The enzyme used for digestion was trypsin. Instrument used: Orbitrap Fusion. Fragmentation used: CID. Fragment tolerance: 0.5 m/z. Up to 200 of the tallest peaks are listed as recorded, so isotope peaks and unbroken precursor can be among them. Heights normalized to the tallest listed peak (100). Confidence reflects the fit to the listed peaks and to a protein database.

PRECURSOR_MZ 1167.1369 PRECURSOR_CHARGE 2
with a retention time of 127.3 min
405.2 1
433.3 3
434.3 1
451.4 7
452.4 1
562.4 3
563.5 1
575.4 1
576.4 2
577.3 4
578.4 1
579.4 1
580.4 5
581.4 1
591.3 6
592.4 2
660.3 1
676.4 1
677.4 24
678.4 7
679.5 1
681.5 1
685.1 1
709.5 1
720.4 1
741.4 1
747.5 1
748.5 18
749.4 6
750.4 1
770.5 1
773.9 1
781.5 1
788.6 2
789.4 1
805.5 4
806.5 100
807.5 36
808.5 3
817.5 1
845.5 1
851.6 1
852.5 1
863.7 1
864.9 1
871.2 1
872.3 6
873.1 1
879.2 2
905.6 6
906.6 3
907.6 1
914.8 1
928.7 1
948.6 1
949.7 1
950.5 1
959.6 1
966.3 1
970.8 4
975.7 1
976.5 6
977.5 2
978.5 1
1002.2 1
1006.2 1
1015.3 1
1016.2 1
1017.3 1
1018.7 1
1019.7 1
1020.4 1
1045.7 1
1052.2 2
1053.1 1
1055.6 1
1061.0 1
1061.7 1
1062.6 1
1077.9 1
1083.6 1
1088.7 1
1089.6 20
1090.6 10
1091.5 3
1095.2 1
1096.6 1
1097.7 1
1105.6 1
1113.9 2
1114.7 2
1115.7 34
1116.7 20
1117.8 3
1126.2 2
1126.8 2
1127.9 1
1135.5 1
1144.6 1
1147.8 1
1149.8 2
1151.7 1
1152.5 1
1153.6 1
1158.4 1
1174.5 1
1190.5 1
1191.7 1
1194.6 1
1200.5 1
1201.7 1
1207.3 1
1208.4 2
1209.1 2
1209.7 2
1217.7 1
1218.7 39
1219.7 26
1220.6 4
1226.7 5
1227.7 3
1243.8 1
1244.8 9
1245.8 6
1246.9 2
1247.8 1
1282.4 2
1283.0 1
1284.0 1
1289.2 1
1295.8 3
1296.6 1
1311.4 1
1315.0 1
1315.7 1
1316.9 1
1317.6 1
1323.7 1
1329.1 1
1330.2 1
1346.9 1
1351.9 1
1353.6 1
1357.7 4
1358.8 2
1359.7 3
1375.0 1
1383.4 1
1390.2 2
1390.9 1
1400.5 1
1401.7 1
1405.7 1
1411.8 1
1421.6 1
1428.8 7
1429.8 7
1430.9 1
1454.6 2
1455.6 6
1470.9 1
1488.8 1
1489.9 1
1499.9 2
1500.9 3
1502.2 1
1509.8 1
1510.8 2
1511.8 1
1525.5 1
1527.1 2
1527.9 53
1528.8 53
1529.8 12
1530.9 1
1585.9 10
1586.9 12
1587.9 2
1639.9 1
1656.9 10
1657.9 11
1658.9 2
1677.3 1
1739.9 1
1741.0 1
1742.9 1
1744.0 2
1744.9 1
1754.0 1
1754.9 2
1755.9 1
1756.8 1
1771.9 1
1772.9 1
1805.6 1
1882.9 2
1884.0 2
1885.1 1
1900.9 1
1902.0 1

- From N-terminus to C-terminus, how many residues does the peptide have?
  Its length is 15 residues.

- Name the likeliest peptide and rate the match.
  [TMTpro]-QEDAPMIEPLVPEEK[TMTpro], 0.99

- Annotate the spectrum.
  y1 (451.4); y1+i (452.4); b2 (562.4); b2+i (563.5); y2 (580.4); y2+i (581.4); b3 (677.4); b3+i (678.4); b4 (748.5); b4+i (749.4); y4 (806.5); y4+i (807.5); y5 (905.6); y5+i (906.6); b6 (976.5); b6+i (977.5); b7 (1089.6); b7+i (1090.6); y7 (1115.7); y7+i (1116.7); b8 (1218.7); b8+i (1219.7); y8-H2O (1226.7); y8 (1244.8); y8+i (1245.8); y9 (1357.7); y9+i (1358.8); b10 (1428.8); b10+i (1429.8); b11-NH3 (1510.8); b11-NH3+i (1511.8); b11 (1527.9); b11+i (1528.8); y11 (1585.9); y11+i (1586.9); y12 (1656.9); y12+i (1657.9); y14-NH3 (1884.0); y14-NH3+i (1885.1)

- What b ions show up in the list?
  b2, b3, b4, b6, b7, b8, b10 and b11.

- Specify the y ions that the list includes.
  y1, y2, y4, y5, y7, y8, y9, y11 and y12.

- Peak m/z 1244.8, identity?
  Ion: y8. m/z: 1244.8. Corresponds to the last 8 residues (EPLVPEEK), charge 1+.